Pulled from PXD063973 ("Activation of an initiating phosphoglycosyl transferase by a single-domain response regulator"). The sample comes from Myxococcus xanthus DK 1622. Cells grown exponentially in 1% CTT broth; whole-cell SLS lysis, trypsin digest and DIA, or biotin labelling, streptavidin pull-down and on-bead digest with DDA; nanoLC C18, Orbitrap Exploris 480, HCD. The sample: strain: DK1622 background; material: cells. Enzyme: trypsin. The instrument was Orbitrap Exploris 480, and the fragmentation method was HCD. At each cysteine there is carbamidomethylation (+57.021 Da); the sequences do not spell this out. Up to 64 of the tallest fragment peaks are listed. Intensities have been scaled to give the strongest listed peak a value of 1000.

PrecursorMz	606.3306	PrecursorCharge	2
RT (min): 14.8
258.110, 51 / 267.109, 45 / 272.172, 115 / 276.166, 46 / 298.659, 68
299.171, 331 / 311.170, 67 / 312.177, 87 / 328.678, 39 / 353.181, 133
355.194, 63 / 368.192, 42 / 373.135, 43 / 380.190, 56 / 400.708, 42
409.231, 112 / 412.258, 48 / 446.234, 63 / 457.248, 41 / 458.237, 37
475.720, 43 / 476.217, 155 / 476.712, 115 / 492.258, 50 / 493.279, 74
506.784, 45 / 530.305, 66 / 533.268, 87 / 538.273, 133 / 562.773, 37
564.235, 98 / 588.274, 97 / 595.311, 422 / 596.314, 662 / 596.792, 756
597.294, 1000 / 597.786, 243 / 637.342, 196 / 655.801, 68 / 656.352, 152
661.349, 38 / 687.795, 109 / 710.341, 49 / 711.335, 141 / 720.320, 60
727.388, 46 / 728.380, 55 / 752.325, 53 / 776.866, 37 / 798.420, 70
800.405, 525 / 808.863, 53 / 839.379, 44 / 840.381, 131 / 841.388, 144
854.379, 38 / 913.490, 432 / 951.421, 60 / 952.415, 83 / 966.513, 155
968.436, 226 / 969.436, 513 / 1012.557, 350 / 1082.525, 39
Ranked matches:
#1 AQVLYVEHPR 99%
Modifications: none
Calculated monoisotopic mass: 1210.6459 Da
Mass error: +0.7 ppm
Species: Myxococcus xanthus
Order not shown by the fragments: A1-Q2, P9-R10
Assignments: y2 at 272.172; b3 at 299.171; y6^2+ at 400.708; y3 at 409.231; b4 at 412.258; y7^2+ at 457.248; y8^2+ at 506.784; y4 at 538.273; y5 at 637.342; y6 at 800.405; y7 at 913.490; y8 at 1012.557
Probable second peptide in the scan: QIQEDPWHR (2+), giving y2 at 312.177; y4 at 595.311; y5 at 710.341; b6 at 711.335; y6 at 839.379